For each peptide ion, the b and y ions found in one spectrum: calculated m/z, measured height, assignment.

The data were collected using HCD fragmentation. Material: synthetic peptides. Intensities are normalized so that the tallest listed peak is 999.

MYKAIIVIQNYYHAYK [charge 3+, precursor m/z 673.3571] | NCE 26
147.113 (164) "y_1+"
295.111 (123) "b_2+"
310.176 (141) "y_2+"
360.709 (35) "b_6++"
381.213 (180) "y_3+"
410.243 (198) "b_7++"
422.703 (27) "y_6++"
423.206 (90) "b_3+"
466.786 (77) "b_8++"
479.725 (80) "y_7++"
494.243 (166) "b_4+"
518.272 (194) "y_4+"
530.815 (68) "b_9++"
543.754 (258) "y_8++"
587.836 (22) "b_10++"
600.296 (351) "y_9++"
607.327 (275) "b_5+"
649.830 (147) "y_10++"
681.336 (360) "y_5+"
706.372 (275) "y_11++"
720.411 (535) "b_6+"
762.914 (237) "y_12++"
798.433 (444) "y_13++"
819.480 (999) "b_7+"
844.399 (381) "y_6+"
854.948 (126) "b_14++"
862.480 (746) "y_14++"
932.564 (282) "b_8+"
936.479 (68) "b_15++"
944.012 (267) "y_15++"
958.442 (840) "y_7+"
1086.500 (592) "y_8+"
1174.665 (35) "b_10+"
1199.584 (232) "y_9+"
1298.653 (91) "y_10+"

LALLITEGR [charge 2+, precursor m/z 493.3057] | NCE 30
175.119 (85) "y_1+"
185.128 (566) "b_2+"
232.140 (95) "y_2+"
288.161 (36) "y_5++"
298.213 (564) "b_3+"
344.703 (19) "y_6++"
361.183 (78) "y_3+"
401.245 (76) "y_7++"
411.297 (196) "b_4+"
436.764 (22) "y_8++"
462.231 (523) "y_4+"
524.381 (27) "b_5+"
575.315 (999) "y_5+"
688.399 (609) "y_6+"
801.483 (410) "y_7+"
872.520 (176) "y_8+"

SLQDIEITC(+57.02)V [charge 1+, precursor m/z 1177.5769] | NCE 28
201.123 (94) "b_2+"
278.117 (255) "y_2+"
329.182 (201) "b_3+"
379.165 (246) "y_3+"
444.209 (735) "b_4+"
492.249 (95) "y_4+"
557.293 (521) "b_5+"
621.291 (152) "y_5+"
686.336 (999) "b_6+"
799.420 (388) "b_7+"
900.467 (253) "b_8+"
1060.498 (61) "b_9+"

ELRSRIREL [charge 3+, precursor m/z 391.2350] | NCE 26
132.102 (685) "y_1+"
243.134 (241) "b_2+"
321.688 (506) "b_5++"
378.230 (302) "b_6++"
387.235 (954) "y_6++"
417.246 (595) "y_3+"
456.280 (457) "b_7++"
465.286 (647) "y_7++"
520.802 (170) "b_8++"
530.330 (999) "y_4+"

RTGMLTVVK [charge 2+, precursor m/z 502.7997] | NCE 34
147.113 (613) "y_1+"
246.181 (405) "y_2+"
280.155 (9) "b_5++"
330.679 (137) "b_6++"
345.250 (34) "y_3+"
380.213 (16) "b_7++"
446.218 (96) "b_4+"
446.297 (27) "y_4+"
559.302 (184) "b_5+"
559.381 (12) "y_5+"
660.350 (665) "b_6+"
759.418 (999) "b_7+"
848.491 (10) "y_8+"
858.487 (361) "b_8+"

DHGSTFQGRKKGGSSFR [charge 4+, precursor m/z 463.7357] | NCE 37
175.119 (729) "y_1+"
253.093 (999) "b_2+"
310.115 (186) "b_3+"
322.187 (94) "y_2+"
369.698 (68) "y_7++"
397.147 (121) "b_4+"
409.219 (227) "y_3+"
452.249 (165) "y_12+++"
496.251 (160) "y_4+"
498.194 (104) "b_5+"
511.796 (78) "y_9++"
514.943 (202) "y_14+++"
533.950 (320) "y_15+++"
540.307 (886) "y_10++"
553.273 (186) "y_5+"
604.336 (878) "y_11++"
610.294 (701) "y_6+"
677.871 (505) "y_12++"
728.394 (287) "y_13++"
738.389 (95) "y_7+"
866.484 (69) "y_8+"

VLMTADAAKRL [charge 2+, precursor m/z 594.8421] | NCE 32
132.102 (594) "y_1+"
213.160 (589) "b_2+"
423.246 (202) "y_8++"
488.766 (484) "y_9++"
545.308 (219) "y_10++"
673.399 (275) "y_6+"
744.436 (531) "y_7+"
845.484 (744) "y_8+"
976.524 (999) "y_9+"

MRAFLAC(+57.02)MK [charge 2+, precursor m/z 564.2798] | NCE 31
147.113 (944) "y_1+"
278.153 (367) "y_2+"
425.707 (87) "b_7++"
438.184 (318) "y_3+"
509.221 (127) "y_4+"
619.338 (244) "b_5+"
690.376 (979) "b_6+"
840.411 (257) "y_7+"
850.406 (999) "b_7+"
981.447 (409) "b_8+"

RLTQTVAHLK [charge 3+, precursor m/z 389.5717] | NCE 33
147.113 (195) "y_1+"
186.124 (10) "b_3++"
199.132 (66) "y_3++"
234.650 (67) "y_4++"
250.153 (25) "b_4++"
260.197 (399) "y_2+"
270.192 (601) "b_2+"
284.184 (41) "y_5++"
300.677 (24) "b_5++"
334.708 (7) "y_6++"
371.240 (741) "b_3+"
397.256 (470) "y_3+"
468.293 (999) "y_4+"
499.299 (682) "b_4+"
510.801 (8) "b_9++"
567.361 (352) "y_5+"
600.346 (330) "b_5+"
668.409 (186) "y_6+"
699.415 (30) "b_6+"
770.452 (58) "b_7+"
796.468 (5) "y_7+"

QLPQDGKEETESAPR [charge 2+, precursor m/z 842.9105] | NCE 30
175.119 (5) "y_1+"
242.150 (49) "b_2+"
272.172 (30) "y_2+"
339.203 (16) "b_3+"
343.209 (14) "y_3+"
430.241 (44) "y_4+"
552.270 (24) "y_10++"
559.283 (7) "y_5+"
582.288 (11) "b_5+"
609.784 (18) "y_11++"
660.331 (36) "y_6+"
673.813 (19) "y_12++"
722.339 (999) "y_13++"
778.881 (38) "y_14++"
789.374 (39) "y_7+"
918.416 (86) "y_8+"
1046.511 (19) "y_9+"
1103.533 (109) "y_10+"
1218.560 (62) "y_11+"
1346.618 (17) "y_12+"
1443.671 (145) "y_13+"

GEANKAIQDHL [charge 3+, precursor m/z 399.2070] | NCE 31
132.102 (294) "y_1+"
187.071 (566) "b_2+"
269.161 (861) "y_2+"
384.188 (390) "y_3+"
412.735 (286) "y_7++"
505.275 (178) "y_9++"
512.246 (449) "y_4+"
571.283 (198) "b_6+"
625.330 (578) "y_5+"
696.367 (999) "y_6+"
824.462 (195) "y_7+"

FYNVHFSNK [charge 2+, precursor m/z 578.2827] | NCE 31
147.113 (172) "y_1+"
261.156 (140) "y_2+"
311.139 (455) "b_2+"
316.661 (48) "y_5++"
331.158 (22) "b_5++"
348.188 (312) "y_3+"
366.195 (43) "y_6++"
423.217 (249) "y_7++"
425.182 (452) "b_3+"
495.256 (517) "y_4+"
504.749 (461) "y_8++"
524.250 (65) "b_4+"
632.315 (832) "y_5+"
661.309 (192) "b_5+"
731.383 (334) "y_6+"
808.378 (87) "b_6+"
845.426 (999) "y_7+"
895.410 (45) "b_7+"
1008.490 (247) "y_8+"